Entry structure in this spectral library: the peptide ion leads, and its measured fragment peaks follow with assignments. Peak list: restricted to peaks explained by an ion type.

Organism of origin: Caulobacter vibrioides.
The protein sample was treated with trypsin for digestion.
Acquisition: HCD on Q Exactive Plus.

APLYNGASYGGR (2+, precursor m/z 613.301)
86.097;100 imm(L/I)
112.087;4 imm(R-NH3)
136.076;22 imm(Y)
141.102;30 a2
158.092;5 y1-NH3
169.097;42 b2
175.119;27 y1
183.149;15 int. PL-CO
211.144;16 int. PL
282.181;12 b3
539.260;5 y5
577.786;22 y11 2+
610.294;6 y6
667.315;20 y7
781.359;37 y8
944.422;39 y9
Confidence: 99%

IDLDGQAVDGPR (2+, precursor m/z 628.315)
175.119;20 y1
201.123;49 a2
229.118;100 b2
272.123;5 int. VDG
329.193;100 y3
344.146;6 int. DLD
444.221;20 y4
543.289;24 y5
614.326;46 y6
742.376;8 y7
799.403;63 y8
914.432;65 y9
1027.512;25 y10
1142.542;26 y11
Confidence: 99%

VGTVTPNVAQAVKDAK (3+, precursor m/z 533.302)
129.102;70 a2
130.086;16 y1-NH3
143.118;14 int. VA-CO
147.113;30 y1
157.097;35 b2
159.077;12 int. GT
171.112;14 int. VA
199.108;12 int. TP
200.103;11 int. AQ
201.123;50 y2-NH3
212.103;50 int. PN
218.150;85 y2
240.134;55 b3-H2O
258.145;29 b3
311.171;28 int. PNV
333.177;20 y3
359.193;13 int. GTVT
440.250;12 b5-H2O
461.273;26 y4
560.339;17 y5
570.822;100 y11 2+
621.346;54 y12 2+
631.376;26 y6
651.347;20 b7-H2O
742.415;18 y7-NH3
759.437;29 y7
830.472;54 y8
929.546;16 y9
1043.587;16 y10
1140.637;46 y11
Confidence: 99%

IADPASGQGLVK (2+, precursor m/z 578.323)
84.081;10 imm(K-NH3)
86.097;100 imm(L/I)
129.103;15 y1-H2O
141.102;4 int. PA-CO
147.112;4 y1
157.134;29 a2
169.097;5 int. PA
185.092;8 int. DP-CO
185.129;23 b2
213.086;3 int. DP
284.123;8 int. ADP
300.156;12 b3
416.288;3 y4
428.748;35 y9 2+
601.366;8 y6
688.402;22 y7
759.431;12 y8
856.488;34 y9
971.508;10 y10
1042.541;4 y11
Confidence: 99%

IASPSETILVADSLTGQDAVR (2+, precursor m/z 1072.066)
175.119;10 y1
185.092;5 int. SP
185.128;8 b2
272.160;6 b3
296.123;10 int. PSE-H2O
314.134;13 int. PSE
345.225;14 y3
401.167;4 int. SPSE
415.182;14 int. PSET
460.253;5 y4
528.264;11 int. PSETI
585.289;2 b6
641.349;12 int. PSETIL
645.332;18 y6
668.323;16 b7-H2O
686.337;8 b7
746.379;21 y7
781.408;12 b8-H2O
799.417;13 b8
859.467;8 y8
894.489;3 b9-H2O
912.508;5 b9
927.483;2 y18-H2O 2+
946.493;28 y9
993.566;2 b10-H2O
1011.569;4 b10
1061.523;35 y10
1115.538;3 y11-NH3
1132.559;100 y11
1231.629;66 y12
1344.712;71 y13
1457.795;21 y14
1558.837;20 y15
1687.885;5 y16
1871.958;7 y18
Confidence: 99%